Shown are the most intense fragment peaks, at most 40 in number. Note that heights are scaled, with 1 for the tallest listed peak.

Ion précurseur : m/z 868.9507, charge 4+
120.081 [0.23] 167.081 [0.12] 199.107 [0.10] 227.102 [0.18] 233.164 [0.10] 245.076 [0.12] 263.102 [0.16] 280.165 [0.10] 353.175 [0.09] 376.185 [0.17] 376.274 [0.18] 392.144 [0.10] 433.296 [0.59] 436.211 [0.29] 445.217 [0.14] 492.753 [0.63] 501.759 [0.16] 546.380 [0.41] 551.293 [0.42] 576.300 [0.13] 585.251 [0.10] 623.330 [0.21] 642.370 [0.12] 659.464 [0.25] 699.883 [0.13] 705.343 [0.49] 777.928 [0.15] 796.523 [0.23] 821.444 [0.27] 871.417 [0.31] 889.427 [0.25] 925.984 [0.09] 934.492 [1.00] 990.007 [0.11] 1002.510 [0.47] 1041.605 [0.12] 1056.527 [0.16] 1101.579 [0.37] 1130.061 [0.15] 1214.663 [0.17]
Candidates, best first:
* (tmt)-M(ox)AQEPSLVLFDEPESGVDLENMHLIGK(tmt): 99%
Chemical formula: C147[13C]8H248N34[15N]2O49S2
Calculated monoisotopic mass: 3471.7671 Da
Precursor error: +1.9 ppm
Bond coverage: 18 of 26
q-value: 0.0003
Protein match: ABC transporter ATP-binding protein (DQK91_11760, A0A6P1ZJG6)
Protein's organism: Oceanidesulfovibrio marinus
What each peak is: {"120.081": "immonium F", "199.107": "int. EP-CO", "227.102": "int. EP", "245.076": "int. DE", "263.102": "int. FD", "376.185": "int. LFD", "376.274": "y1+", "392.144": "int. FDE", "433.296": "y2+", "546.380": "y3+", "576.300": "b3+", "585.251": "int. PESGVD", "623.330": "y15+++", "642.370": "y9++", "659.464": "y4+", "699.883": "y10++", "705.343": "b4+", "777.928": "y12++", "796.523": "y5+", "821.444": "y13++", "871.417": "b6-H2O+", "889.427": "b6+", "925.984": "y15-NH3++", "934.492": "y15++", "990.007": "y16-H2O++", "1002.510": "b7+", "1041.605": "y7+", "1056.527": "y17++", "1101.579": "b8+", "1130.061": "y18++", "1214.663": "b9+"}

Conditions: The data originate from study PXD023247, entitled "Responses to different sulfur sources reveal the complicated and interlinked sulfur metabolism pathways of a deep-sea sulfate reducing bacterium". Biological source: Oceanidesulfovibrio marinus. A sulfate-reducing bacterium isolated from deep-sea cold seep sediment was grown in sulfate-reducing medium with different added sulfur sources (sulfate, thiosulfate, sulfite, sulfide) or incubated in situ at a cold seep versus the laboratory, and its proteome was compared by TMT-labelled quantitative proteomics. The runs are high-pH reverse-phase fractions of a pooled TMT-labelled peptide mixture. Sample details: run type: fraction series; strain: CS1; material: cells. The proteins had been digested by trypsin. The instrument in this experiment was Q Exactive Plus; ions were fragmented by HCD.